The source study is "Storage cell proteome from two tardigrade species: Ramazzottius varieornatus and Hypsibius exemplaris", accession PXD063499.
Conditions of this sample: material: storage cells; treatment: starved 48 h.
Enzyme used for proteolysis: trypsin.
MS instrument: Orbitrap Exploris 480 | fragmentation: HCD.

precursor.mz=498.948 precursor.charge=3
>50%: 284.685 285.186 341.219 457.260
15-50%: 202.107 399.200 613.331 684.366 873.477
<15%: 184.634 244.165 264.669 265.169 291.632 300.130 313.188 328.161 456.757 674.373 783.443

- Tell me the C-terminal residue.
  The residue is lysine (K).

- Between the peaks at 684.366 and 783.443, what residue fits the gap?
  Gap 99.077: valine (V), residue mass 99.068.

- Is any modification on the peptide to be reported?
  The answer is no.

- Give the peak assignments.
    244.165 y2 +PK
  341.219 y3 +P
  613.331 y6 +SNA
  684.366 y7 +A
  783.443 y8 +V
  328.161 b3 +VNN
  399.200 b4 +A
  300.130 NNA internal

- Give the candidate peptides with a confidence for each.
  VNNAVLTVASNAPPK (prob. 0.99)

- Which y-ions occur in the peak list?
  y2, y3, y6, y7 and y8.

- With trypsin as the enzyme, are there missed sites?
  It has none.